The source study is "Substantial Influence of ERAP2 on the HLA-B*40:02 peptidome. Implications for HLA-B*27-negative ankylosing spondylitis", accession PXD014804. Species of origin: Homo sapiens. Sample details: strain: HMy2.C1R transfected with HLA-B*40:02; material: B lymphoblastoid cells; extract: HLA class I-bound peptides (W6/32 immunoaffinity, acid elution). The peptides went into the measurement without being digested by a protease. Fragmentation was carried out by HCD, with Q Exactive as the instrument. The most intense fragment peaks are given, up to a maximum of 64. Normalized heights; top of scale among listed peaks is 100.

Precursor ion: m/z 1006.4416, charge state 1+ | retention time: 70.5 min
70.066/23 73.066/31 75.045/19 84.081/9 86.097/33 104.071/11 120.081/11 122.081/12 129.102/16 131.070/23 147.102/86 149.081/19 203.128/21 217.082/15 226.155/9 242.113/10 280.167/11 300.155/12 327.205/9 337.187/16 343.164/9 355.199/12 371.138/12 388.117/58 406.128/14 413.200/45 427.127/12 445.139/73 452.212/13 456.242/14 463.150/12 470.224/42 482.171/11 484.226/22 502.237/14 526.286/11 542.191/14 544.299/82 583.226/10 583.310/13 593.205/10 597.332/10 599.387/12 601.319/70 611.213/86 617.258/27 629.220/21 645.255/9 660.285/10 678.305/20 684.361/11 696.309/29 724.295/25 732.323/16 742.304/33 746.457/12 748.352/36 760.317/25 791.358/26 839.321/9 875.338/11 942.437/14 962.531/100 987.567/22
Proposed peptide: EEM(ox)GPSLDL 99%
Modifications: oxidation on M3 | Mass error: +1.8 ppm | Matched intensity: 37% | Bond coverage: 5 of 8 | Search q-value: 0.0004 | Source protein: Ribosome production factor 2 homolog (RPF2, Q9H7B2) | Location: 215-223 | Taxon: Homo sapiens | Observed mass: 1005.434 Da
What each peak is: 70.066 = immonium P | 86.097 = immonium L/I | 242.113 = internal GPS | 355.199 = internal GPSL | 406.128 = b3 | 413.200 = internal PSLD | 445.139 = b4-H2O | 463.150 = b4 | 526.286 = y5-H2O | 542.191 = b5-H2O | 544.299 = y5 | 583.310 = y6-H2O | 601.319 = y6 | 629.220 = b6-H2O | 732.323 = a7 | 742.304 = b7-H2O | 748.352 = y7 | 760.317 = b7 | 875.338 = b8 | 942.437 = parent-CH4SO